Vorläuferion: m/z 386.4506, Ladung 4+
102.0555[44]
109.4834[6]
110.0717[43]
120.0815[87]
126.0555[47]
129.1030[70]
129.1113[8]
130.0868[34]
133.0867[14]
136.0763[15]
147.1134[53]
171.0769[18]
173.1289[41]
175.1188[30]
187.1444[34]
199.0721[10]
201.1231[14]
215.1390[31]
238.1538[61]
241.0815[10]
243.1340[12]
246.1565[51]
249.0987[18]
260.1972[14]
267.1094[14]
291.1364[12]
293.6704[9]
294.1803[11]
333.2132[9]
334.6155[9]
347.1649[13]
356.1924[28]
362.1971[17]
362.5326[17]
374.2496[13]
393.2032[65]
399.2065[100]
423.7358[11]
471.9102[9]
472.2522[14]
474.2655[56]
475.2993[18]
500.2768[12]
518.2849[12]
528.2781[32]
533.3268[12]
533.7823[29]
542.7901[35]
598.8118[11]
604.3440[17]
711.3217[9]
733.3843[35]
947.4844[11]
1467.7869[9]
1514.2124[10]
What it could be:
#1 ESLEHTLEETKAR 99%
Mods: none; Matched intensity: 35%
Assignments:
175.1188 y1
246.1565 y2
374.2496 y3
475.2993 y4
238.1538 y4^2
604.3440 y5
733.3843 y6
423.7358 y7^2
474.2655 y8^2
542.7901 y9^2
362.1971 y9^3
471.9102 y12^3
293.6704 y5-18^2
533.7823 y9-18^2
199.0721 b2-18
102.0555 a1
110.0717 immonium H
362.5326 y9^3 13C

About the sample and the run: Organism(s): Homo sapiens. The sample: material: colorectal tissue, microdissected cells (FFPE); clinical group: adenoma. Proteolysis: trypsin. Fragmentation: HCD.